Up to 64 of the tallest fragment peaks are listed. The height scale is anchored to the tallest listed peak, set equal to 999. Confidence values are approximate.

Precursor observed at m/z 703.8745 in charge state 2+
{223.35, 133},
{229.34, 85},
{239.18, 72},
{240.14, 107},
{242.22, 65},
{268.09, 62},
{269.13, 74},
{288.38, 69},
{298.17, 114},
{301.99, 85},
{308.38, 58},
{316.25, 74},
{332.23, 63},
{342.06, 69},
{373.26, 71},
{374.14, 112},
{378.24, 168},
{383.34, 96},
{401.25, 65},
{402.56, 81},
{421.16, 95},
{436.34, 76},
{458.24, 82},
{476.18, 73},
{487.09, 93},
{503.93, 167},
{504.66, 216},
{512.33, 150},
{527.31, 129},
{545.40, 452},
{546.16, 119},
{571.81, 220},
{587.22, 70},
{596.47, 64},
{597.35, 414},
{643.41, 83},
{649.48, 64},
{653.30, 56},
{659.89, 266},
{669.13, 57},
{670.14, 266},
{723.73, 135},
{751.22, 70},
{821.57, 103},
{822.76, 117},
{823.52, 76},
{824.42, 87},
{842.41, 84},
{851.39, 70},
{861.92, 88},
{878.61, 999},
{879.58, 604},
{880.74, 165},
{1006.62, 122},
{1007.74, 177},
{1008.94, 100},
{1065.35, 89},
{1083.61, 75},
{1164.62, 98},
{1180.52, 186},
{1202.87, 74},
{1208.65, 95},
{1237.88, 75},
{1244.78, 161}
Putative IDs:
#1 [Acetyl]-GDWKGYISAVLR | 0.99
Modifications: acetylation on the N-terminus
Formula: C65H99N17O18
Monoisotopic mass: 1405.7354 Da
Precursor error: -0.7 ppm
Source protein: Profilin (PFN3, K4IWU4)
Protein positions: 2-13
Observed mass: 1405.734 Da
Order not shown by the fragments: G1-W3, Y6-I7, A9-V10, L11-R12
Marked peaks:
{223.35, 133} "?",
{229.34, 85} "?",
{239.18, 72} "?",
{240.14, 107} "?",
{242.22, 65} "?",
{268.09, 62} "?",
{269.13, 74} "?",
{288.38, 69} "y2",
{298.17, 114} "?",
{301.99, 85} "?",
{308.38, 58} "?",
{316.25, 74} "?",
{332.23, 63} "?",
{342.06, 69} "?",
{373.26, 71} "a3",
{374.14, 112} "?",
{378.24, 168} "?",
{383.34, 96} "b3-18",
{401.25, 65} "b3",
{402.56, 81} "?",
{421.16, 95} "?",
{436.34, 76} "?",
{458.24, 82} "y4",
{476.18, 73} "?",
{487.09, 93} "?",
{503.93, 167} "y9(2+)",
{504.66, 216} "?",
{512.33, 150} "b4-17",
{527.31, 129} "y5-18",
{545.40, 452} "y5",
{546.16, 119} "?",
{571.81, 220} "?",
{587.22, 70} "?",
{596.47, 64} "?",
{597.35, 414} "?",
{643.41, 83} "?",
{649.48, 64} "?",
{653.30, 56} "?",
{659.89, 266} "?",
{669.13, 57} "?",
{670.14, 266} "?",
{723.73, 135} "?",
{751.22, 70} "?",
{821.57, 103} "y7",
{822.76, 117} "?",
{823.52, 76} "?",
{824.42, 87} "?",
{842.41, 84} "?",
{851.39, 70} "?",
{861.92, 88} "?",
{878.61, 999} "y8",
{879.58, 604} "y8+i",
{880.74, 165} "?",
{1006.62, 122} "y9",
{1007.74, 177} "?",
{1008.94, 100} "?",
{1065.35, 89} "?",
{1083.61, 75} "?",
{1164.62, 98} "?",
{1180.52, 186} "?",
{1202.87, 74} "?",
{1208.65, 95} "?",
{1237.88, 75} "?",
{1244.78, 161} "?"

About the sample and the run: Species: Sus scrofa domesticus. Conditions of this sample: strain: Pietrain; material: epididymal spermatozoa; health: mature fertile; fraction: gel band 18; extract: SDS extraction, SDS-PAGE in-gel tryptic digest. The protease used was trypsin. Spectra were acquired by CID fragmentation; the instrument was LTQ Orbitrap Velos. Fragment masses are of low resolution, good to about 0.5 m/z.